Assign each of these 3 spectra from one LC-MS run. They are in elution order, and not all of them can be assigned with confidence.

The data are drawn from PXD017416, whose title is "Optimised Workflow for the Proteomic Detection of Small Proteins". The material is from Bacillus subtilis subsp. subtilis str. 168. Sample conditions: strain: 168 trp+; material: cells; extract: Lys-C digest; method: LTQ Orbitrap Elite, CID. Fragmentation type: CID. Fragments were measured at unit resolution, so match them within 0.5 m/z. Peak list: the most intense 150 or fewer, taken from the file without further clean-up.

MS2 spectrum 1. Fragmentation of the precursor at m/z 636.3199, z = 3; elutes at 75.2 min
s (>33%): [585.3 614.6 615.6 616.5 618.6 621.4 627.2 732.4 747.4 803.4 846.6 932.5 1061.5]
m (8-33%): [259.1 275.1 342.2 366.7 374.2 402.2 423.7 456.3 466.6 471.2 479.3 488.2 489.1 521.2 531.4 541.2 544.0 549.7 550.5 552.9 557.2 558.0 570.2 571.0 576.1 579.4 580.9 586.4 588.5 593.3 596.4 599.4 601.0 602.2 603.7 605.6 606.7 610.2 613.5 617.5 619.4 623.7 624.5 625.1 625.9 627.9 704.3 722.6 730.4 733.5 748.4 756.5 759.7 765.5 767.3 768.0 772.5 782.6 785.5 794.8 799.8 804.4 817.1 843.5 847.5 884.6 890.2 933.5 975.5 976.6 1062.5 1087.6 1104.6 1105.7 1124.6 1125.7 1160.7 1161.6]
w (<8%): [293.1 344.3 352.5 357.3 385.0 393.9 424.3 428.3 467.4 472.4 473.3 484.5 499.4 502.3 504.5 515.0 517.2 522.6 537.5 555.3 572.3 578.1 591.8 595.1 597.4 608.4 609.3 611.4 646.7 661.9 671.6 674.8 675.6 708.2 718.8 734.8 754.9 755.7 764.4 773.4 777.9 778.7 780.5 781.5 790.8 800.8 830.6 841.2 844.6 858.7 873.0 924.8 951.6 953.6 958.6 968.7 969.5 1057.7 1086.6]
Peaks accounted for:
  275.1 y2 +KK
  502.3 y4 +QV
  747.4 y6 +MN
  846.6 y7 +V
  975.5 y8 +E
  1104.6 y9 +E
  552.9 y9 2+
  588.5 y10 2+ +A
  661.9 y11 2+ +F
  718.8 y12 2+ +N
  342.2 b2 +[Carbamidomethyl]-RQ
  471.2 b3 +E
  585.3 b4 +N
  732.4 b5 +F
  366.7 b5 2+
  803.4 b6 +A
  402.2 b6 2+
  932.5 b7 +E
  1061.5 b8 +E
  531.4 b8 2+
  580.9 b9 2+ +V
  767.3 b12 2+ +MNQ
  817.1 b13 2+ +V
  730.4 y6-NH3
  374.2 y3 or y6 2+
  472.4 b3 13C
  586.4 b4 13C
  733.5 b5 13C
  748.4 y6 13C
  804.4 b6 13C
  933.5 b7 13C
  976.6 y8 13C
  1062.5 b8 13C
  1105.7 y9 13C
Best hit: [Carbamidomethyl]-RQENFAEEVMNQVKK - 70%

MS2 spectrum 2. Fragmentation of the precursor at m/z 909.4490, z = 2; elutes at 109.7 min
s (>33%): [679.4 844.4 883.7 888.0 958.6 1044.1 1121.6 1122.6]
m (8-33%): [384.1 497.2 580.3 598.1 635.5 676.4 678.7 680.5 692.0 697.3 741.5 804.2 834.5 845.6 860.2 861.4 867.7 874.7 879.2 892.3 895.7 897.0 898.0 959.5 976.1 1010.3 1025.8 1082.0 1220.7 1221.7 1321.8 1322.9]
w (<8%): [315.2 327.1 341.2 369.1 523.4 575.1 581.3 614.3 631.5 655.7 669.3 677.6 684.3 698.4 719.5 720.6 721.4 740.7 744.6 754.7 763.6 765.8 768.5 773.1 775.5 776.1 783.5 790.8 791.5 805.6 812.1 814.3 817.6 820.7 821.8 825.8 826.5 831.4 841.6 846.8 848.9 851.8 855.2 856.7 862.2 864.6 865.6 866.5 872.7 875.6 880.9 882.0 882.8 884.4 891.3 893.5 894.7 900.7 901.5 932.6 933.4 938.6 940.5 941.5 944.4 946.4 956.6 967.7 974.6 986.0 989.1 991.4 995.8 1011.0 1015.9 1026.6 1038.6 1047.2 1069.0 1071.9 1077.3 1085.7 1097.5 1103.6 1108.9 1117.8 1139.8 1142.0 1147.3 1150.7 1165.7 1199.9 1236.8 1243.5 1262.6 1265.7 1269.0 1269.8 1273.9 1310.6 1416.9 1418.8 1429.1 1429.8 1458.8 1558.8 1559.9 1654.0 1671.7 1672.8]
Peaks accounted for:
  676.4 y6
  844.4 y8 +PA
  958.6 y9 +N
  1121.6 y10 +Y
  1220.7 y11 +V
  1321.8 y12 +T
  384.1 b3 +[Carbamyl]-PDQ
  497.2 b4 +L
  598.1 b5 +T
  697.3 b6 +V
  860.2 b7 +Y
  1243.5 b11
  1558.8 b14 +GEE
  1671.7 b15 +I
  826.5 y8-H2O
  940.5 y9-H2O
  1103.6 y10-H2O
  580.3 b5-H2O
  679.4 b6-H2O
  669.3 a6
  698.4 b6 13C
  845.6 y8 13C
  959.5 y9 13C
  1122.6 y10 13C
  1221.7 y11 13C
  1322.9 y12 13C
  1559.9 b14 13C
  1672.8 b15 13C
Best hit: [Carbamyl]-PDQLTVYNPATGEEIK - 80%

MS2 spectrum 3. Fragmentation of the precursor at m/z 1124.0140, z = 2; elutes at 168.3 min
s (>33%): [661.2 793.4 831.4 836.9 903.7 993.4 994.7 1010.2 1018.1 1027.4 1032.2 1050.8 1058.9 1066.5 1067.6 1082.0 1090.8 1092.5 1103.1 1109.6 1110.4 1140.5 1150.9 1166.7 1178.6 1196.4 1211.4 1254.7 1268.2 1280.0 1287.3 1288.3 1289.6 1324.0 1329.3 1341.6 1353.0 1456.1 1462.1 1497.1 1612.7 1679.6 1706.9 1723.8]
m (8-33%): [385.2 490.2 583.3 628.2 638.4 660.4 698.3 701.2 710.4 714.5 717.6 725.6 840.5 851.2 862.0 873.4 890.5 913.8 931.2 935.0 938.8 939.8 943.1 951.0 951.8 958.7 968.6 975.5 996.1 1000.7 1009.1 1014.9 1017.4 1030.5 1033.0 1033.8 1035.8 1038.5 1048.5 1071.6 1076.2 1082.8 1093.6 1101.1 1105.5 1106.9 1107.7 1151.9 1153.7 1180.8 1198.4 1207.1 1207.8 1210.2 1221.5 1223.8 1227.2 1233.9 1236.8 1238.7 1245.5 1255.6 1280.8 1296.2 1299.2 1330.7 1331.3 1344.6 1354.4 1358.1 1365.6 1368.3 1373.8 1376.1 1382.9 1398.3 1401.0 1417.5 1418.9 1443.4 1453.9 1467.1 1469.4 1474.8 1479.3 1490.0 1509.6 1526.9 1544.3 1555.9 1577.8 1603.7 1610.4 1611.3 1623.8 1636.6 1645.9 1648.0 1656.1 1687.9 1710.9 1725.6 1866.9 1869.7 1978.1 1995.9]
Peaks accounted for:
  638.4 y6
  994.7 y9 +DQL
  1254.7 y11 +FI
  1417.5 y12 +Y
  660.4 b6
  993.4 b9 +VAY
  1140.5 b10 +F
  1866.9 b17
  975.5 b9-H2O
  1255.6 y11 13C
Best hit: [Carbamyl]-SNDENGVAYFIDQLLSGQYA - 40%